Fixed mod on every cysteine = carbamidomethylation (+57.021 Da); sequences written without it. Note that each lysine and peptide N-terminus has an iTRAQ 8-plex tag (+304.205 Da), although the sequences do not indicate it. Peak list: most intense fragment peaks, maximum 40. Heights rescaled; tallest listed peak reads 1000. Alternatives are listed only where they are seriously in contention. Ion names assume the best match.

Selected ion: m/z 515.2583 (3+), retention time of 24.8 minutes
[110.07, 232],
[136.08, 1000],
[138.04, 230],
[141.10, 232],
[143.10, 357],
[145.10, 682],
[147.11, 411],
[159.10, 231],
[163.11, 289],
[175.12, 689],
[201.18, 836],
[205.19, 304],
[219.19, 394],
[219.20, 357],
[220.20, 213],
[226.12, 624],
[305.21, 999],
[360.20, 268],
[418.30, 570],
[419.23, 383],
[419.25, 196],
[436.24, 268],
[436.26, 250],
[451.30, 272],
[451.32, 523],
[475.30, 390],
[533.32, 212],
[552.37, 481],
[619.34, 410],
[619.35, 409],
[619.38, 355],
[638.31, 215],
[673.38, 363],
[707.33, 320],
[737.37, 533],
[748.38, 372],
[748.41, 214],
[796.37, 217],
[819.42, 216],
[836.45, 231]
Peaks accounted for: 175.12: y1+ | 305.21: whole tag | 419.25: y3+ | 436.26: b1+ | 619.35: y5+ | 638.31: b3+ | 707.33: b4-H2O+ | 748.41: y6+ | 796.37: b5+ | 819.42: y7+
Candidate: MSDSAESLMLR
Reliability: 99%
Precursor mass error: -10.2 ppm
Backbone bonds with an ion: 7 of 10
Precursor neutral mass: 1542.753 Da
Order taken from the database: S2-D3, S7-L8, M9-L10

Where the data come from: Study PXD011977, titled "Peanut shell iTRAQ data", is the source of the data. Taxonomy: Arachis hypogaea. Proteomic identification and quantitation of peanut shells under different treatment conditions. Samples were iTRAQ-labelled, pooled into two multiplexed sets, and each set was separated into high-pH reversed-phase fractions analysed by LC-MS/MS. Sample details: run type: fraction series; material: shell; extract: high-pH reversed-phase peptide fraction; itraq channels: mixed treatment conditions. For digestion, trypsin was used. Measured on TripleTOF 5600.